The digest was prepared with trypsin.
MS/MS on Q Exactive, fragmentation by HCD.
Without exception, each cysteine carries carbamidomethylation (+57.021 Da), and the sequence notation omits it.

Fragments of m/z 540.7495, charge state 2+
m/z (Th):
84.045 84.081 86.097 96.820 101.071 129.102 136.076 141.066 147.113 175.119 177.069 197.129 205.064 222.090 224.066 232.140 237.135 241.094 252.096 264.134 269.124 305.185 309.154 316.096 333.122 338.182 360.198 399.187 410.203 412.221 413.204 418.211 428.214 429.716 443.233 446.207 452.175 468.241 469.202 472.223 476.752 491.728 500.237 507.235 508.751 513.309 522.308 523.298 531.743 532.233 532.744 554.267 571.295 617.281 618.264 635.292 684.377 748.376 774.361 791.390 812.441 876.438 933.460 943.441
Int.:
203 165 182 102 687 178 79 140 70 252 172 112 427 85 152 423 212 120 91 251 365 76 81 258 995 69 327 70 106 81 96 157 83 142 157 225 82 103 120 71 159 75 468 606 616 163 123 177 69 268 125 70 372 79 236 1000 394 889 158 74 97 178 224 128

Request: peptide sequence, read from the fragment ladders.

The precursor appears at m/z 540.7495 with charge 2+; its neutral mass is 1079.484 Da.

For the y series, read from the C-terminus and start from water plus a proton (19.018):
y1 175.119: +156.101 = R
y2 232.140: +57.021 = G
y3 360.198: +128.058 = Q
y4 507.235: +147.037 = M(+15.99)
y5 635.292: +128.057 = Q
y6 748.376: +113.084 = L/I
y7 876.438: +128.062 = Q
y8 933.460: +57.022 = G
Gap from the last y ion to MH+: 147.03 = M(+15.99)

b series (read from the N-terminus; start 1.007, a proton):
b2 205.064: +204.057 = perhaps G + M(+15.99) (order unknown)
b3 333.122: +128.058 = Q
b4 446.207: +113.085 = L/I

The matching peptide is M[Oxidation]GQIQM[Oxidation]QGR; 1079.485 Da is its calculated mass. Note that the steps do not separate L from I.

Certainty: almost certain, 99%
Assigned peaks: 175.119 = y1, 232.140 = y2, 360.198 = y3, 507.235 = y4, 635.292 = y5, 748.376 = y6, 876.438 = y7, 933.460 = y8, 205.064 = b2, 333.122 = b3, 446.207 = b4, 443.233 = y4-64, 571.295 = y5-64, 618.264 = y5-17, 684.377 = y6-64, 812.441 = y7-64, 141.066 = b2-64, 269.124 = b3-64, 316.096 = b3-17, 177.069 = a2, 418.211 = a4, 508.751 = precursor-64^2+, 531.743 = precursor-18^2+, 532.233 = precursor-17^2+, 84.045 = Imm-Q-17, 86.097 = Imm-L/I, 101.071 = Imm-Q